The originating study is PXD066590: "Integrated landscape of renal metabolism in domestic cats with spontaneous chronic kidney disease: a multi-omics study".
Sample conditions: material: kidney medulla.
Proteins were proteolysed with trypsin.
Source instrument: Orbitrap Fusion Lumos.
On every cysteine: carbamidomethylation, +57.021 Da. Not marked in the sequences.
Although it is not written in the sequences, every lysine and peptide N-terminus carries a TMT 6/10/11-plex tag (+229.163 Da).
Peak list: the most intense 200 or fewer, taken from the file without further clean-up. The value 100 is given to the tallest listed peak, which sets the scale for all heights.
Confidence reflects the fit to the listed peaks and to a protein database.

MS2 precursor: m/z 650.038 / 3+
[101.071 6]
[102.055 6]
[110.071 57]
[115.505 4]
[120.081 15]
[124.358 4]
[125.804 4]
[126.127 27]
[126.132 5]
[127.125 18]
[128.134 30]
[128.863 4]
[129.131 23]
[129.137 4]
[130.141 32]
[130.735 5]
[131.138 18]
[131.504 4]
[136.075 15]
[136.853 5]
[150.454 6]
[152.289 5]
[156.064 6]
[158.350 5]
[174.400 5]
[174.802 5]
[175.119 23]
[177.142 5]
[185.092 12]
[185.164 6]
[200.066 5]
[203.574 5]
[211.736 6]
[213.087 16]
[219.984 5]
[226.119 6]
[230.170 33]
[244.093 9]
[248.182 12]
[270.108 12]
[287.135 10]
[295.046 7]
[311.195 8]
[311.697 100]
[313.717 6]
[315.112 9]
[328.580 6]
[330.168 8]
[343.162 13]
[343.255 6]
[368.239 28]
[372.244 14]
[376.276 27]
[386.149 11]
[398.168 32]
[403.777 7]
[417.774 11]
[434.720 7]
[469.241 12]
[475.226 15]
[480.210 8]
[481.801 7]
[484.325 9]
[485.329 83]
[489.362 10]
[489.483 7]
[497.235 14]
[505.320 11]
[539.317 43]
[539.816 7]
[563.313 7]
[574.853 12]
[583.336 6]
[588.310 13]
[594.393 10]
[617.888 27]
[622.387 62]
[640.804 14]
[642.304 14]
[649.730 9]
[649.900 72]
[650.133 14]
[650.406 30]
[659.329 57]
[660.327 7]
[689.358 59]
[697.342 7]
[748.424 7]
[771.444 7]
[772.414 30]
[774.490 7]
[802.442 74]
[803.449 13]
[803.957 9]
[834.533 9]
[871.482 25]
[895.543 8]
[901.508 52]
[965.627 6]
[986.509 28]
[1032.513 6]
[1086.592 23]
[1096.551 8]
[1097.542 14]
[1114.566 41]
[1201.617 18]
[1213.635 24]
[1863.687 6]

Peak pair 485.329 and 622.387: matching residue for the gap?
Measured gap 137.058 versus residue mass 137.059: a match to histidine (H).

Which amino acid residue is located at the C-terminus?
Arginine (R)

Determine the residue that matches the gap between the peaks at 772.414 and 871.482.
The residue mass of valine (V) is 99.068, which matches the gap of 99.068.

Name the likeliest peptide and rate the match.
AALHIVQDVLPGCAVR (99%)

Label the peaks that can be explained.
311.697 (b4++), 485.329 (b3), 802.442 (b13++), 622.387 (b4), 110.071 (immonium H), 659.329 (y6), 539.317 (b8++), 1114.566 (y10), 230.170 (whole tag), 130.141 (reporter ion), 772.414 (y7), 128.134 (reporter ion), 986.509 (y9), 368.239 (b5++), 126.127 (reporter ion), 871.482 (y8), 1213.635 (y11), 129.131 (reporter ion), 175.119 (y1), 131.138 (reporter ion), 127.125 (reporter ion), 642.304 (y6-NH3), 1097.542 (y10-NH3), 372.244 (b2), 343.162 (internal VQD), 417.774 (b6++), 386.149 (internal PGCA), 594.393 (a4), 244.093 (internal QD), 834.533 (b6), 315.112 (internal PGC), 330.168 (y6++), 1096.551 (y10-H2O), 660.327 (y6 isotope), 481.801 (b7++), 539.816 (b8++ isotope), 101.071 (immonium Q), 126.132 (reporter ion), 129.137 (reporter ion)